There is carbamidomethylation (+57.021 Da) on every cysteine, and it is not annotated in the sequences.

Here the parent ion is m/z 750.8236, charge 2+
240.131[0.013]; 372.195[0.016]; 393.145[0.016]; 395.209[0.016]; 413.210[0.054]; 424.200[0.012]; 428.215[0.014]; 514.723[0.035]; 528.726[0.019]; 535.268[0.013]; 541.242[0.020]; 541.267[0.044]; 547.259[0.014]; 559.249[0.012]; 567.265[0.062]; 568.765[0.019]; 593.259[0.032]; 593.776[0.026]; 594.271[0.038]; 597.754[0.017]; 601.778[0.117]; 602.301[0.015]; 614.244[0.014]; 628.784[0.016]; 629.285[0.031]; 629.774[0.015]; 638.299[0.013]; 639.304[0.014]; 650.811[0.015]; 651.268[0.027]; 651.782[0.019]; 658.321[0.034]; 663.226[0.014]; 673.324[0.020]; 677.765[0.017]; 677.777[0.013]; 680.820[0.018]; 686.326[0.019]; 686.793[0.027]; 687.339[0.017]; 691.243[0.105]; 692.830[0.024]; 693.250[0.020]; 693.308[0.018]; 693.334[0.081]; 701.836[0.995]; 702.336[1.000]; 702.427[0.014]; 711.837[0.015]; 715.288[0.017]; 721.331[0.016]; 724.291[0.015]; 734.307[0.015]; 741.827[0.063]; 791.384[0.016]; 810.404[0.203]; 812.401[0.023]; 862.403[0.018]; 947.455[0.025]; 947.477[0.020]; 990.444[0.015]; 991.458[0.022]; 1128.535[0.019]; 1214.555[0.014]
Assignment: SLS(ph)EGHPTAQHEK [98%]
Modified residues: phosphorylation on S3
Molecular formula: C59H94N19O25P
Cleavages seen: 6 of 12
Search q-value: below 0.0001
Protein match: Very long-chain specific acyl-CoA dehydrogenase, mitochondrial (ACADVL, P49748)
Position in protein: 588-600
Precursor neutral mass: 1499.633 Da
Labelled peaks:
240.131[0.013] = n/a; 372.195[0.016] = n/a; 393.145[0.016] = n/a; 395.209[0.016] = y3-H2O; 413.210[0.054] = y3; 424.200[0.012] = n/a; 428.215[0.014] = n/a; 514.723[0.035] = n/a; 528.726[0.019] = n/a; 535.268[0.013] = n/a; 541.242[0.020] = n/a; 541.267[0.044] = y4; 547.259[0.014] = n/a; 559.249[0.012] = n/a; 567.265[0.062] = y10 2+; 568.765[0.019] = n/a; 593.259[0.032] = b6-H3PO4; 593.776[0.026] = n/a; 594.271[0.038] = n/a; 597.754[0.017] = n/a; 601.778[0.117] = y11-H3PO4 2+; 602.301[0.015] = n/a; 614.244[0.014] = n/a; 628.784[0.016] = b12-H3PO4 2+; 629.285[0.031] = n/a; 629.774[0.015] = n/a; 638.299[0.013] = n/a; 639.304[0.014] = n/a; 650.811[0.015] = n/a; 651.268[0.027] = n/a; 651.782[0.019] = n/a; 658.321[0.034] = y12-H3PO4 2+; 663.226[0.014] = n/a; 673.324[0.020] = n/a; 677.765[0.017] = n/a; 677.777[0.013] = b12 2+; 680.820[0.018] = n/a; 686.326[0.019] = n/a; 686.793[0.027] = n/a; 687.339[0.017] = n/a; 691.243[0.105] = b6; 692.830[0.024] = n/a; 693.250[0.020] = n/a; 693.308[0.018] = n/a; 693.334[0.081] = n/a; 701.836[0.995] = precursor-H3PO4 2+; 702.336[1.000] = precursor-H3PO4 2+ isotope; 702.427[0.014] = n/a; 711.837[0.015] = n/a; 715.288[0.017] = n/a; 721.331[0.016] = n/a; 724.291[0.015] = n/a; 734.307[0.015] = n/a; 741.827[0.063] = precursor-H2O 2+; 791.384[0.016] = n/a; 810.404[0.203] = y7; 812.401[0.023] = n/a; 862.403[0.018] = b9-H3PO4; 947.455[0.025] = n/a; 947.477[0.020] = y8; 990.444[0.015] = b10-H3PO4; 991.458[0.022] = n/a; 1128.535[0.019] = n/a; 1214.555[0.014] = n/a

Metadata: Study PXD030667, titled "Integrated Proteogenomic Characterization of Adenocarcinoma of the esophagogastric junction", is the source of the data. Sampled organism(s): Homo sapiens. The protease here was trypsin. MS instrument: autoflex.